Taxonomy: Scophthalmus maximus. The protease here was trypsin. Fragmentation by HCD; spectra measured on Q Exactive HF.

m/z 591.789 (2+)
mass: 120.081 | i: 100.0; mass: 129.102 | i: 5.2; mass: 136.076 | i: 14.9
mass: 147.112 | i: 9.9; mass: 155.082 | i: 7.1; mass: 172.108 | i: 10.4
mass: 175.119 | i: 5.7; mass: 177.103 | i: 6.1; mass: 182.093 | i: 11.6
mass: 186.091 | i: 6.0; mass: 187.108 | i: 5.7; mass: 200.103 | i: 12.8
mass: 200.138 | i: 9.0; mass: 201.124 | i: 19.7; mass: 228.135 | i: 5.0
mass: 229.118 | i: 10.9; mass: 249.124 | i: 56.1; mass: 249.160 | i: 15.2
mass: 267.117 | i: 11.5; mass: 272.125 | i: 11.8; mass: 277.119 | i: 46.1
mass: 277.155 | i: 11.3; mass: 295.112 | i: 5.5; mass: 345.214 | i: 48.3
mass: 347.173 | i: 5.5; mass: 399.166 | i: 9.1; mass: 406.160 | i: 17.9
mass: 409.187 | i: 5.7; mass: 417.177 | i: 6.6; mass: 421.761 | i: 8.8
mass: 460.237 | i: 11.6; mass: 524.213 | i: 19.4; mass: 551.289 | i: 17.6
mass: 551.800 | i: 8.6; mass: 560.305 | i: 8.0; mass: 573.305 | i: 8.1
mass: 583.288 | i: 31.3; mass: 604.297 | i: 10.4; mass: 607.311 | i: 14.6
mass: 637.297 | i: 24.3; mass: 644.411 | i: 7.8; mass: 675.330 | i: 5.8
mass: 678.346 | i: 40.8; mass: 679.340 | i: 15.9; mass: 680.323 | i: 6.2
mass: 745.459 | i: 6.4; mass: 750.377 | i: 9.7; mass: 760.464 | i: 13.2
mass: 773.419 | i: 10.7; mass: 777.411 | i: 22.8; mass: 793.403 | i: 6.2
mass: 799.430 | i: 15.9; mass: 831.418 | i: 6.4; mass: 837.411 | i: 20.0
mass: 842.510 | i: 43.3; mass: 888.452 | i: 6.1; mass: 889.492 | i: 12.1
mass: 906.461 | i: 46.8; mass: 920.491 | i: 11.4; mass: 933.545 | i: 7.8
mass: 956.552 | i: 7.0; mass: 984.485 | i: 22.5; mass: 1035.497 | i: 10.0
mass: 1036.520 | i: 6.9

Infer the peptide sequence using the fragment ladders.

The precursor at m/z 591.789 with charge 2+ has a neutral mass of 1181.563 Da.

y-ion ladder, read starting at the C-terminus, from H2O plus a proton (19.018):
y1 147.112: +128.094 = K
y3 345.214: +198.102 = a gap that could be P + T
y4 460.237: +115.023 = D
y5 607.311: +147.074 = F
y6 678.346: +71.035 = A
y7 777.411: +99.065 = V
y8 906.461: +129.050 = E
y9 1035.497: +129.036 = E
From: last y ion; to: whole peptide (MH+); difference: 147.07 = F

Here is the b series, read from the N-terminus and starting from a proton (1.007):
b2 277.119: +276.112 = a gap that could be E + F
b3 406.160: +129.041 = E

What the steps support is FEEVAFD[gap 198.102]K; they leave the rest open.

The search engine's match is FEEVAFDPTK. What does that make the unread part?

PT accounts for the 198.102 gap (calc. 198.100).
Calculated mass 1181.560 Da; observed 1181.563 Da.

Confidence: 99%
Fragment assignments: 120.081 -> immonium F, 249.124 -> a2, 345.214 -> y3, 906.461 -> y8, 277.119 -> b2, 678.346 -> y6, 777.411 -> y7, 201.124 -> int(EV-CO), 406.160 -> b3, 607.311 -> y5, 460.237 -> y4, 229.118 -> int(EV), 1035.497 -> y9, 147.112 -> y1, 888.452 -> y8-H2O, 129.102 -> y1-H2O